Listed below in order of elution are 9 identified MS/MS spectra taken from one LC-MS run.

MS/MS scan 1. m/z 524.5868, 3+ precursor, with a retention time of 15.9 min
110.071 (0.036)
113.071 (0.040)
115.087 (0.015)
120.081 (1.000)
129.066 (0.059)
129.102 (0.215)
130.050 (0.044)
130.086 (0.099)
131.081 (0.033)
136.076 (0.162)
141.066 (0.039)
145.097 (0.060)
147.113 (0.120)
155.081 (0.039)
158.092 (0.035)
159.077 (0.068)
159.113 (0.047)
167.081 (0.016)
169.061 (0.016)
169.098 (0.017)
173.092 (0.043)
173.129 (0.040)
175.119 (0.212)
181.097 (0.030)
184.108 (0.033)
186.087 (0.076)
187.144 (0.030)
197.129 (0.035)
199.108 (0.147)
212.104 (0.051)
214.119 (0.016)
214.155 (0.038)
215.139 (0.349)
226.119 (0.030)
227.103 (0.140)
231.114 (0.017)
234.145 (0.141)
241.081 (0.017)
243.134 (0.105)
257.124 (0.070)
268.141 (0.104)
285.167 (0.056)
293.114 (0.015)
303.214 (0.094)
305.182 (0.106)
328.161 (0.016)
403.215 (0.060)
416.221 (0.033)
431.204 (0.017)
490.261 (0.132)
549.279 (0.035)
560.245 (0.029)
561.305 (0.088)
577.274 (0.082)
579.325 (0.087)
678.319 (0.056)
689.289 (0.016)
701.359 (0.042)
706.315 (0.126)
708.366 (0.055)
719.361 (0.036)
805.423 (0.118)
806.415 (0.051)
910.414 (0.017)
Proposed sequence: QRYEEFGTAGQASK
Reliability: 0.99
Assigned peaks:
| m/z | ion |
|---|---|
| 147.113 | y1 |
| 234.145 | y2 |
| 305.182 | y3 |
| 490.261 | y5 |
| 561.305 | y6 |
| 719.361 | y8 |
| 285.167 | b2 |
| 577.274 | b4 |
| 706.315 | b5 |
| 910.414 | b7 |
| 129.102 | y1-H2O |
| 130.086 | y1-NH3 |
| 701.359 | y8-H2O |
| 268.141 | b2-NH3 |
| 431.204 | b3-NH3 |
| 560.245 | b4-NH3 |
| 689.289 | b5-NH3 |
| 549.279 | a4 |
| 678.319 | a5 |
| 129.066 | int AG |
| 131.081 | int GT-CO |
| 141.066 | int GT-H2O |
| 145.097 | int TA-CO |
| 155.081 | int TA-H2O |
| 158.092 | int GQ-CO |
| 159.077 | int GT |
| 173.092 | int TA |
| 186.087 | int GQ |
| 257.124 | int AGQ |
| 293.114 | int YE |
| 328.161 | int AGQA |
| 120.081 | imm(F) |
| 136.076 | imm(Y) |

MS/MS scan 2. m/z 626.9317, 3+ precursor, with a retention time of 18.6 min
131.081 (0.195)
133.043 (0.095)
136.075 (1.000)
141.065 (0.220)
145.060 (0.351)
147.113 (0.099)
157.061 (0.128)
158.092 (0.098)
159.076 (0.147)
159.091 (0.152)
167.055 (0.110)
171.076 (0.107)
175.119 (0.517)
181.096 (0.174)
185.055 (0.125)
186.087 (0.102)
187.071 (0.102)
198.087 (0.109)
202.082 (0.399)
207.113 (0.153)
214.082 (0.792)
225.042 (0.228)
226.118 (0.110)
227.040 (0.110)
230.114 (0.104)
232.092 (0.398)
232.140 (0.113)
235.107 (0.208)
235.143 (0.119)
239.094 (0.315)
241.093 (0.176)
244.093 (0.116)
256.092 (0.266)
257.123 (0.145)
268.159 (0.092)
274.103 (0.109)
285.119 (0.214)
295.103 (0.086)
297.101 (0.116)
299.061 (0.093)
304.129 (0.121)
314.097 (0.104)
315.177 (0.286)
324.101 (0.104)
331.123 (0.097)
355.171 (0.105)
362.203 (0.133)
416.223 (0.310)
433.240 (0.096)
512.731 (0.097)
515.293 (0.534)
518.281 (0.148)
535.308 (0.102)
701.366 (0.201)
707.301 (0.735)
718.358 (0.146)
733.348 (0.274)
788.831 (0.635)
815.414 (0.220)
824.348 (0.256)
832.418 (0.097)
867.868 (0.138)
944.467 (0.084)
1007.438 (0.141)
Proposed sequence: SGSAYC(+57.02)TQC(+57.02)EAEGFRR
Reliability: 0.90
Assigned peaks:
| m/z | ion |
|---|---|
| 175.119 | y1 |
| 535.308 | y4 |
| 268.159 | y4++ |
| 512.731 | y8++ |
| 707.301 | y11++ |
| 788.831 | y12++ |
| 824.348 | y13++ |
| 867.868 | y14++ |
| 145.060 | b2 |
| 232.092 | b3 |
| 158.092 | y1-NH3 |
| 518.281 | y4-NH3 |
| 718.358 | y6-NH3 |
| 1007.438 | y8-NH3 |
| 214.082 | b3-H2O |
| 285.119 | b4-H2O |
| 131.081 | int SA-CO |
| 141.065 | int SA-H2O |
| 159.076 | int SA |
| 187.071 | int EG |
| 207.113 | int AY-CO |
| 230.114 | int TQ |
| 235.107 | int AY |
| 324.101 | int YC(+57.02) |
| 133.043 | imm(C(cam)) |
| 136.075 | imm(Y) |

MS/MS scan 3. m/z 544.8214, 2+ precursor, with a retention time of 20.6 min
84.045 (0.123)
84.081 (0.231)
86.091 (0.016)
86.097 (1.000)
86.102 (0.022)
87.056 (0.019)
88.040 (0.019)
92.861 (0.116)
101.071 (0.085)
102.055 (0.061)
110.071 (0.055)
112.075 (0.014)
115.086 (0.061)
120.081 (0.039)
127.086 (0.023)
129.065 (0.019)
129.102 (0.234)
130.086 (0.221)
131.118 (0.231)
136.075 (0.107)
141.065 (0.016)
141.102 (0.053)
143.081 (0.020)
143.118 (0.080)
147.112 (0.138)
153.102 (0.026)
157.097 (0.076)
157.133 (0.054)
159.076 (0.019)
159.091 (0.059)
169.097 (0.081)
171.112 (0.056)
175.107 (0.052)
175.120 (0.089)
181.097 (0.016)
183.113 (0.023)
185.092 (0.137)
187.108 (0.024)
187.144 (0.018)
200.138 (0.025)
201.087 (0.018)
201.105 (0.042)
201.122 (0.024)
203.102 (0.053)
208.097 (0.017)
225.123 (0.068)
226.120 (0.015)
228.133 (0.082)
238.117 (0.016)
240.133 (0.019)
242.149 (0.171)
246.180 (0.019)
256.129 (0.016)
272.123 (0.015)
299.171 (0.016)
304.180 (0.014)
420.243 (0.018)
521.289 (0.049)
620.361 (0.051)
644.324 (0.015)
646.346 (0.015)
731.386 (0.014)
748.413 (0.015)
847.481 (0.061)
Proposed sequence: LQVQVTSSVK
Reliability: 0.99
Assigned peaks:
| m/z | ion |
|---|---|
| 147.112 | y1 |
| 246.180 | y2 |
| 420.243 | y4 |
| 521.289 | y5 |
| 620.361 | y6 |
| 748.413 | y7 |
| 847.481 | y8 |
| 242.149 | b2 |
| 129.102 | y1-H2O |
| 130.086 | y1-NH3 |
| 731.386 | y7-NH3 |
| 225.123 | b2-NH3 |
| 84.045 | imm(Q-NH3) |
| 84.081 | imm(K-NH3) |
| 86.097 | imm(L/I) |
| 101.071 | imm(Q) |

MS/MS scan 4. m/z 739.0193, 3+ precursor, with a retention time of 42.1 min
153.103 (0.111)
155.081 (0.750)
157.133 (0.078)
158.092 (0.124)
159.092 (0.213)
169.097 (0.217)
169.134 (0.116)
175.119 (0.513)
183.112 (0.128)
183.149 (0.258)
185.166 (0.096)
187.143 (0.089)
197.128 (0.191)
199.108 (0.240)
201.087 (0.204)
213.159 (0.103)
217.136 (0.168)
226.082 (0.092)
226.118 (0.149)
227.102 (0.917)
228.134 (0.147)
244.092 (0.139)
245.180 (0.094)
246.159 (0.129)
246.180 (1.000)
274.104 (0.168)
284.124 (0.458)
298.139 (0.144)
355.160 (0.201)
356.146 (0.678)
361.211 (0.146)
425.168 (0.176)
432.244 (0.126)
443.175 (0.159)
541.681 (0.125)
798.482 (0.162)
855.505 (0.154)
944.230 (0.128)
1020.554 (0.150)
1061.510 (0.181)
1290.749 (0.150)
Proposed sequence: GPEAPEESLMLTGDENIADVK
Reliability: 0.90
Assigned peaks:
| m/z | ion |
|---|---|
| 246.180 | y2 |
| 361.211 | y3 |
| 432.244 | y4 |
| 1061.510 | y10 |
| 155.081 | b2 |
| 284.124 | b3 |
| 355.160 | b4 |
| 274.104 | int TGD |
| 298.139 | int PEA |
| 356.146 | int PEE |
| 443.175 | int PEES |

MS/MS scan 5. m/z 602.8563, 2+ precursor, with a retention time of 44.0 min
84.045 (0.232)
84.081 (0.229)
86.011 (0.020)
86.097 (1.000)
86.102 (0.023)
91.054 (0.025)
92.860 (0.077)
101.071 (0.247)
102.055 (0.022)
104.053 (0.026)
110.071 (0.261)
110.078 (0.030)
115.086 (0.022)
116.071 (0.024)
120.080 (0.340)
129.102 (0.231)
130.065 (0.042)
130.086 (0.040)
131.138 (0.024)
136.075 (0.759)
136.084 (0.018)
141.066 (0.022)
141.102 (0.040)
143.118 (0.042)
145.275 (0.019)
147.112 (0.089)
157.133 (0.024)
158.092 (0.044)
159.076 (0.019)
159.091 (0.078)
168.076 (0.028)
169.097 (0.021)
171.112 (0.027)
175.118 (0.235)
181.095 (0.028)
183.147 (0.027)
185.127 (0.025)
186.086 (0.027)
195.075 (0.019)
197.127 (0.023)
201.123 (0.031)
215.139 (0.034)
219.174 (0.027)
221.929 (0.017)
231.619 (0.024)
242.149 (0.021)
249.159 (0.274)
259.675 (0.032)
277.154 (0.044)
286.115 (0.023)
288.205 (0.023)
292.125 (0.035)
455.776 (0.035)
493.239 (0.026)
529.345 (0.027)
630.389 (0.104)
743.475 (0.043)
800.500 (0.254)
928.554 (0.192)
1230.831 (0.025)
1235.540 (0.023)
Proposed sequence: LYQGLTQLLR
Reliability: 0.99
Assigned peaks:
| m/z | ion |
|---|---|
| 175.118 | y1 |
| 288.205 | y2 |
| 529.345 | y4 |
| 630.389 | y5 |
| 743.475 | y6 |
| 800.500 | y7 |
| 928.554 | y8 |
| 277.154 | b2 |
| 158.092 | y1-NH3 |
| 455.776 | y8-H2O++ |
| 249.159 | a2 |
| 143.118 | int GL-CO |
| 171.112 | int GL |
| 186.086 | int QG |
| 197.127 | int LT-H2O |
| 215.139 | int LT |
| 242.149 | int QL |
| 84.045 | imm(Q-NH3) |
| 86.097 | imm(L/I) |
| 101.071 | imm(Q) |
| 136.075 | imm(Y) |

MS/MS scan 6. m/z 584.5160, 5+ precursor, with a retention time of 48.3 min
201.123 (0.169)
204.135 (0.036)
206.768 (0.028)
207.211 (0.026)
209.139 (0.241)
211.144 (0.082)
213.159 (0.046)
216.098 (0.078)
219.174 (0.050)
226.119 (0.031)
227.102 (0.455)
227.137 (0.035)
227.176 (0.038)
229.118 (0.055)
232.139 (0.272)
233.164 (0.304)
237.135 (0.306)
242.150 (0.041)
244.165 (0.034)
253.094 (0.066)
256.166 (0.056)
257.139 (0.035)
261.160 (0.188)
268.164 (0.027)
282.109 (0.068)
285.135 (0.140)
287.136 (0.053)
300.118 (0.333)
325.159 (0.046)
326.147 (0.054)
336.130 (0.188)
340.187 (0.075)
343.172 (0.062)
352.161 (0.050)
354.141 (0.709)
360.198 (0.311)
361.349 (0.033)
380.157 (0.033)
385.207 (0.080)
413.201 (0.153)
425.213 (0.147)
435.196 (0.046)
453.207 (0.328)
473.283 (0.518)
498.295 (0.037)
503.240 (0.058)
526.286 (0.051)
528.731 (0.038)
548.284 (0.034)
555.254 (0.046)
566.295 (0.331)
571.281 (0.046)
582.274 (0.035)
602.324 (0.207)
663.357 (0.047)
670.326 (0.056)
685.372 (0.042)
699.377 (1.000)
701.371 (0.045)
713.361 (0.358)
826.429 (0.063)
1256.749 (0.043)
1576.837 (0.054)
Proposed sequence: TDHVLFIASGAFHVAKPSDLLPELQGR
Reliability: 0.90
Assigned peaks:
| m/z | ion |
|---|---|
| 232.139 | y2 |
| 360.198 | y3 |
| 473.283 | y4 |
| 602.324 | y5 |
| 699.377 | y6 |
| 354.141 | b3 |
| 453.207 | b4 |
| 566.295 | b5 |
| 713.361 | b6 |
| 343.172 | y3-NH3 |
| 336.130 | b3-H2O |
| 435.196 | b4-H2O |
| 548.284 | b5-H2O |
| 326.147 | a3 |
| 425.213 | a4 |
| 201.123 | int DL-CO |
| 209.139 | int HV-CO |
| 211.144 | int LP |
| 213.159 | int VL |
| 216.098 | int ASG |
| 227.102 | int PE |
| 227.176 | int LL |
| 229.118 | int DL |
| 233.164 | int LF-CO |
| 237.135 | int HV |
| 242.150 | int LQ |
| 253.094 | int DH |
| 257.139 | int FH-CO |
| 261.160 | int LF |
| 282.109 | int PSD-H2O |
| 285.135 | int FH |
| 287.136 | int ASGA |
| 300.118 | int PSD |
| 340.187 | int LPE |
| 352.161 | int DHV |
| 413.201 | int PSDL |
| 526.286 | int PSDLL |

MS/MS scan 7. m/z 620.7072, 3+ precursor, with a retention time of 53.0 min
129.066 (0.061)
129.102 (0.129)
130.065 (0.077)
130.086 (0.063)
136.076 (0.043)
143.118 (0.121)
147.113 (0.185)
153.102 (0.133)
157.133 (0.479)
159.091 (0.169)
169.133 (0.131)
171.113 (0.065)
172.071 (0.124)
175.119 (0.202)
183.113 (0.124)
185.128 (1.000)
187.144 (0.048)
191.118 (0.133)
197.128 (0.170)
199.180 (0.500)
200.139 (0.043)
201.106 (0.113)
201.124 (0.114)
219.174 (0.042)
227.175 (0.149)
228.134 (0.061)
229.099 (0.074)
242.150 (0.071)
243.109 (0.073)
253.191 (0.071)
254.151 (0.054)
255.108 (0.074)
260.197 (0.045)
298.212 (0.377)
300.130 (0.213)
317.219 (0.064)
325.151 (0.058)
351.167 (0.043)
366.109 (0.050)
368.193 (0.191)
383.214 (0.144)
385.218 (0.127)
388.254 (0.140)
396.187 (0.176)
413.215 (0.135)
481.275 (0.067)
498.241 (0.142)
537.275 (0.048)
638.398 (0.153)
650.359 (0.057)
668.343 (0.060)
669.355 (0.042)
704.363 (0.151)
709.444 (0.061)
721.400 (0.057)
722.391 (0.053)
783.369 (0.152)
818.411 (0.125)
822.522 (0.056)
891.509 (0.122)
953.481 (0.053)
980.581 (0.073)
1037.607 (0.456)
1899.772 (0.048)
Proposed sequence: IALIGAGNIGGTLAHLAGLK
Reliability: 0.99
Assigned peaks:
| m/z | ion |
|---|---|
| 147.113 | y1 |
| 260.197 | y2 |
| 317.219 | y3 |
| 388.254 | y4 |
| 638.398 | y6 |
| 709.444 | y7 |
| 822.522 | y8 |
| 980.581 | y10 |
| 1037.607 | y11 |
| 185.128 | b2 |
| 298.212 | b3 |
| 129.102 | y1-H2O |
| 130.086 | y1-NH3 |
| 157.133 | a2 |
| 228.134 | int IGG |
| 242.150 | int IGA |
| 243.109 | int AGN |
| 300.130 | int GAGN |

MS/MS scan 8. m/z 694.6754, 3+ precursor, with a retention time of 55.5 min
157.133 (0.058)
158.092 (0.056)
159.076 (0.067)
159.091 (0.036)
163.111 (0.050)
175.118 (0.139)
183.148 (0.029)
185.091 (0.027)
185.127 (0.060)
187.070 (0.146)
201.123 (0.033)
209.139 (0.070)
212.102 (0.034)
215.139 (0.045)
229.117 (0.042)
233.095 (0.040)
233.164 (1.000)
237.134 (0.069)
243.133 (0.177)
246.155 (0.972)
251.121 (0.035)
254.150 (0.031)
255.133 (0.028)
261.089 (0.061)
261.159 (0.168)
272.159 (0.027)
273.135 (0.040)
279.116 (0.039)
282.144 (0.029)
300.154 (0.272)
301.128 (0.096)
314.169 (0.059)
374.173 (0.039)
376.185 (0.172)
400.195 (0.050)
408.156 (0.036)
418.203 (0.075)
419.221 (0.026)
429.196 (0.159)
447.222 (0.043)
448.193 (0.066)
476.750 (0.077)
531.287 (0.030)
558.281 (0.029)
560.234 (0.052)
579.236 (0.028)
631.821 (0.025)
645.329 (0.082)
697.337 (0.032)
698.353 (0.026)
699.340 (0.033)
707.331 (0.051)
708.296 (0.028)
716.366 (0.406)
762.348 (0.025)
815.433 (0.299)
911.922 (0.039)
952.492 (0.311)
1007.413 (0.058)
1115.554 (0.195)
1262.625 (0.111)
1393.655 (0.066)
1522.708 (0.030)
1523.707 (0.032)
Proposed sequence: FIDALEMFYHVANIGDAR
Reliability: 0.99
Assigned peaks:
| m/z | ion |
|---|---|
| 175.118 | y1 |
| 246.155 | y2 |
| 418.203 | y4 |
| 531.287 | y5 |
| 645.329 | y6 |
| 716.366 | y7 |
| 815.433 | y8 |
| 952.492 | y9 |
| 476.750 | y9++ |
| 1115.554 | y10 |
| 558.281 | y10++ |
| 1262.625 | y11 |
| 631.821 | y11++ |
| 1393.655 | y12 |
| 697.337 | y12++ |
| 1522.708 | y13 |
| 261.159 | b2 |
| 376.185 | b3 |
| 447.222 | b4 |
| 158.092 | y1-NH3 |
| 400.195 | y4-H2O |
| 698.353 | y7-H2O |
| 699.340 | y7-NH3 |
| 233.164 | a2 |
| 157.133 | int AL-CO |
| 159.076 | int DA-CO |
| 185.127 | int AL |
| 187.070 | int DA |
| 201.123 | int ID-CO |
| 209.139 | int HV-CO |
| 215.139 | int LE-CO |
| 229.117 | int ID |
| 233.095 | int EM-CO |
| 237.134 | int HV |
| 243.133 | int LE |
| 251.121 | int MF-CO |
| 261.089 | int EM |
| 273.135 | int YH-CO |
| 279.116 | int MF |
| 300.154 | int IDA |
| 301.128 | int YH |
| 314.169 | int ALE |
| 374.173 | int LEM |
| 408.156 | int EMF |
| 429.196 | int DALE |
| 448.193 | int FYH |
| 579.236 | int MFYH |
| 1523.707 | y13 isotope |

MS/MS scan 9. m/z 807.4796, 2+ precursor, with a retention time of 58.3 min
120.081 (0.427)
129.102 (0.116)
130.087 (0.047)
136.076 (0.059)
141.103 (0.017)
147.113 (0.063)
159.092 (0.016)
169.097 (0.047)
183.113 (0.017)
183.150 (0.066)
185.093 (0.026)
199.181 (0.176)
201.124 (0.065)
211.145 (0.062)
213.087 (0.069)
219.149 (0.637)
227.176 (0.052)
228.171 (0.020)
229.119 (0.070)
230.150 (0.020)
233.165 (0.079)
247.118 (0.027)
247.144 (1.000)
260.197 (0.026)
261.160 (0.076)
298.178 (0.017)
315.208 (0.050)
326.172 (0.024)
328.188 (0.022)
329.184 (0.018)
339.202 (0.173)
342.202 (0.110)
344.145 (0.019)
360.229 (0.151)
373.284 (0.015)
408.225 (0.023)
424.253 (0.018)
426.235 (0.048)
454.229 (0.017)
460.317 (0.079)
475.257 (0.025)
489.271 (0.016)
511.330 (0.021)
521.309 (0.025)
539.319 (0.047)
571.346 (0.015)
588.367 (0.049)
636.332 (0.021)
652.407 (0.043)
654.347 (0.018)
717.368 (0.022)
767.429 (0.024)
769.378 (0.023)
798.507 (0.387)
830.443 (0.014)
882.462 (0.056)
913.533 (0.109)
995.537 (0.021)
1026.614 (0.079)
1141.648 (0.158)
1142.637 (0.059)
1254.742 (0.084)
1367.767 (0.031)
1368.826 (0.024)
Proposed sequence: VFIIDLDPLQTLVK
Reliability: 0.99
Assigned peaks:
| m/z | ion |
|---|---|
| 147.113 | y1 |
| 460.317 | y4 |
| 588.367 | y5 |
| 798.507 | y7 |
| 913.533 | y8 |
| 1026.614 | y9 |
| 1141.648 | y10 |
| 1254.742 | y11 |
| 247.144 | b2 |
| 360.229 | b3 |
| 129.102 | y1-H2O |
| 130.087 | y1-NH3 |
| 228.171 | y2-H2O |
| 571.346 | y5-NH3 |
| 219.149 | a2 |
| 183.150 | int PL-CO |
| 185.093 | int DP-CO |
| 199.181 | int II-CO |
| 201.124 | int ID-CO |
| 211.145 | int PL |
| 213.087 | int DP |
| 227.176 | int II |
| 229.119 | int ID |
| 233.165 | int FI-CO |
| 261.160 | int FI |
| 326.172 | int LDP |
| 339.202 | int PLQ |
| 342.202 | int IID |
| 344.145 | int DLD |
| 454.229 | int DPLQ |
| 489.271 | int FIID |
| 652.407 | int PLQTLV |
| 120.081 | imm(F) |

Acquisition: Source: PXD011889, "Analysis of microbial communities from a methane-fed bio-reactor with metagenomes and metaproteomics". Recorded for this sample: organism: bioreactor microbial community (Methylocystis, Pseudoxanthomonas, Meiothermus); treatment: methane with selenate as electron acceptor. The protease here was trypsin. MS2 spectra: HCD, acquired on Q Exactive Plus.